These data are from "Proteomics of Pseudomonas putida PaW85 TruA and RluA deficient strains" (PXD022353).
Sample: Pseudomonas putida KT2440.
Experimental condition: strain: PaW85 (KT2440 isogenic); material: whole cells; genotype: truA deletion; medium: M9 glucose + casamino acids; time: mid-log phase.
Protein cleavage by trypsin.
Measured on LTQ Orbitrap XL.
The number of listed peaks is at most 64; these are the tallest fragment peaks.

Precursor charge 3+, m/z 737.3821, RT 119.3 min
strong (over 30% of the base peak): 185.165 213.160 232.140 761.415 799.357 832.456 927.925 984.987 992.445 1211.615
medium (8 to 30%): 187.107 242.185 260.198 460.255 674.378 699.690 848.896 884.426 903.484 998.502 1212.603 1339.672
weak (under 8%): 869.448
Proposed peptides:
1. IKC(+57.02)ALDAVQGGVNSSHIIDGR [90%]
Modifications: carbamidomethylation on C3 | Formula: C92H156N30O31S | Explained intensity: 35% | Protein: Acetylglutamate kinase (argB, P59300) | Taxon: Pseudomonas putida
Ion assignments: 232.14 is y2; 460.26 is y4; 998.50 is y9; 1211.62 is y12; 1339.67 is y13; 869.45 is y17++; 984.99 is y19++; 699.69 is y20+++; 242.19 is b2